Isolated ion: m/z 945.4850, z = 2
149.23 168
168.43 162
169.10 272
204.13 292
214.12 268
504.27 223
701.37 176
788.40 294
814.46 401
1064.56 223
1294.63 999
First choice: VNTPAIDDYGNLITVER, strong
Modified residues: none
Chemical formula: C82H132N22O29
Theoretical neutral mass: 1888.9531 Da
Protein: Activator of SKN7 protein 10 (ASK10, P48361)
Species: Saccharomyces cerevisiae
Observed mass: 1888.955 Da
Peak assignments:
149.23 168 ?
168.43 162 ?
169.10 272 internal PA
204.13 292 ?
214.12 268 b2
504.27 223 y4
701.37 176 ?
788.40 294 y14^2
814.46 401 ?
1064.56 223 y9
1294.63 999 ?

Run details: The sample analysed here came from Saccharomyces cerevisiae. Conditions of this sample: strain: BY4741; material: cells; genotype: NAT3-protein A tagged; treatment: bait Nat3p (NatB); extract: IgG affinity purification of translating ribosomes (sel-TRAP). Cleaved with trypsin. Peptides were fragmented with HCD and the spectra were recorded on Q Exactive.